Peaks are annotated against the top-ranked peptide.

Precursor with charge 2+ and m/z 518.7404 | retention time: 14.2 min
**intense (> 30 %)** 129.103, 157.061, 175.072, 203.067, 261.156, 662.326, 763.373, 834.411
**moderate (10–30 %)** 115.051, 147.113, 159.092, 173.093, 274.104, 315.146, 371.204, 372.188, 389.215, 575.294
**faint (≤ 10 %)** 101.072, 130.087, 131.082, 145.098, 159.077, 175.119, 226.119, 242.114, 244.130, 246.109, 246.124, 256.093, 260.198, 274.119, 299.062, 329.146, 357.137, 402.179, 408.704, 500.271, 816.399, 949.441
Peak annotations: 147.11 y1, 261.16 y2, 389.22 y3, 575.29 y4, 662.33 y5, 763.37 y6, 834.41 y7, 949.44 y8, 203.07 b2, 274.10 b3, 129.10 y1-H2O, 130.09 y1-NH3, 244.13 y2-NH3, 371.20 y3-H2O, 372.19 y3-NH3, 816.40 y7-H2O, 408.70 y7-H2O^2+, 256.09 b3-H2O, 357.14 b4-H2O, 175.07 a2, 246.11 a3, 145.10 internal-AT-CO, 173.09 internal-AT, 246.12 internal-SW-CO, 274.12 internal-SW, 315.15 internal-WQ, 402.18 internal-SWQ, 101.07 Imm-Q, 159.09 Imm-W
Shortlist:
1) SDATSWQNK (confidence 99%)
Modified residues: none; Calculated monoisotopic mass: 1035.4621 Da; Precursor error: +4.0 ppm; Intensity explained: 83%; Bonds covered: 8 of 8; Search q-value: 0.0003; From protein: Major antigen-like (LOC116302485, A0A6P8ILG1); Neutral mass: 1035.466 Da; Stretches of unproven order: none

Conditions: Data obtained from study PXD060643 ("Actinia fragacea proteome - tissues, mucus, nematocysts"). The specimen is from Actinia fragacea. Proteome survey of the sea anemone Actinia fragacea, comparing the venomous nematocyst extract with four tissues (acrorhagi, tentacles, mesenteric filaments, column) and mucus secretion. Nematocysts were isolated from pooled tentacles of specimen batches, and tissues and mucus were dissected from three specimens, to catalogue toxins, antimicrobial peptides and other bioactive proteins. Experimental condition: extract: SDT buffer protein extract, trypsin digest. Proteolysis: trypsin. Fragment spectra were generated by HCD and measured on Q Exactive HF.